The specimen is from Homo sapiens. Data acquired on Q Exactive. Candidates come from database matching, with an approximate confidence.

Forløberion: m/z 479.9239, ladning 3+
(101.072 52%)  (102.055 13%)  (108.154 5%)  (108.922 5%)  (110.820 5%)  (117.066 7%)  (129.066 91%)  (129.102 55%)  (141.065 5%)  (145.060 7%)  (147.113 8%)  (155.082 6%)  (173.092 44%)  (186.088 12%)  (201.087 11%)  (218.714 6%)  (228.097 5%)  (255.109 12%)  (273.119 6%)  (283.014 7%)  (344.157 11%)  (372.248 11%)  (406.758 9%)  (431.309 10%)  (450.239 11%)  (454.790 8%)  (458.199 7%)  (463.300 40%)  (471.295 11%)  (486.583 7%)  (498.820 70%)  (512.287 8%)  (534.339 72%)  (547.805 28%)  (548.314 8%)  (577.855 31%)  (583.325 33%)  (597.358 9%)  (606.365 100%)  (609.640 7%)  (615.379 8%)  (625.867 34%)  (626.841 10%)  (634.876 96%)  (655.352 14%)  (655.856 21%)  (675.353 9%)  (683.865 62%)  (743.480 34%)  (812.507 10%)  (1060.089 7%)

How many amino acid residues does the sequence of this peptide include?
The peptide has 14 residues.

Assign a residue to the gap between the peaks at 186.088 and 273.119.
For a gap of 87.031, the match is serine (S), with residue mass 87.032.

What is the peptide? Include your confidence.
AGGSAALS[Phospho]PSKKRK
Posterior probability: 99%

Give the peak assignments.
101.07,a2
117.07,internal GS-CO
129.07,b2
129.10,y1-H2O
145.06,internal GS
147.11,y1
186.09,b3
255.11,b4-H2O
273.12,b4
344.16,b5
372.25,y6++
406.76,y7-H3PO4++
431.31,y3
463.30,y8-H3PO4++
498.82,y9-H3PO4++
512.29,y8++
534.34,y10-H3PO4++
547.81,y9++
548.31,y9++ iso1
577.86,y11-H3PO4++
583.33,y10++
606.37,y12-H3PO4++
626.84,y11++
634.88,y13-H3PO4++
655.35,y12++
655.86,y12++ iso1
675.35,y13-NH3++
683.87,y13++
812.51,y7-H3PO4